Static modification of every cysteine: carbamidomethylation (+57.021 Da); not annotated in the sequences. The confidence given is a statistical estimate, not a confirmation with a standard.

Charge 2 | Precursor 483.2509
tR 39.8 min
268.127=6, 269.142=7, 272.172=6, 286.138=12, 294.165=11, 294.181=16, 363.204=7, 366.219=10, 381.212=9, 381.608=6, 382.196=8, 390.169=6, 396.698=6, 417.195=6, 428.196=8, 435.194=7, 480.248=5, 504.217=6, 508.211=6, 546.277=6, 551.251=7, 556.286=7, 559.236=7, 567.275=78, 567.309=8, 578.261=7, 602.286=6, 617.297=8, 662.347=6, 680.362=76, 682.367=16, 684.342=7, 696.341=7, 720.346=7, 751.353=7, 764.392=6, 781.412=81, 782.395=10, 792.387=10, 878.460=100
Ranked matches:
1. SPTISDAFK (confidence 0.99)
Elemental formula: C43H68N10O15
Monoisotopic mass: 964.4866 Da
Precursor error: +0.7 ppm
Explained intensity: 66%
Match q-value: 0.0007
Protein's organism: Flavobacterium johnsoniae
Cleavage: one end was not made by the enzyme
Order not fixed by the main ion series: D6-A7, F8-K9
Fragment ions: 294.181 (y2); 480.248 (y4); 567.275 (y5); 680.362 (y6); 781.412 (y7); 878.460 (y8); 286.138 (b3); 662.347 (y6-H2O); 764.392 (y7-NH3); 382.196 (y7-H2O++); 268.127 (b3-H2O); 381.212 (b4-H2O); 417.195 (internal TISD)

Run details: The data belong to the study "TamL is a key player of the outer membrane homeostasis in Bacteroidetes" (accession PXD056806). Sample species: Flavobacterium johnsoniae. The sample: medium: CYE medium. For digestion, trypsin was used. The spectra were recorded on timsTOF Pro.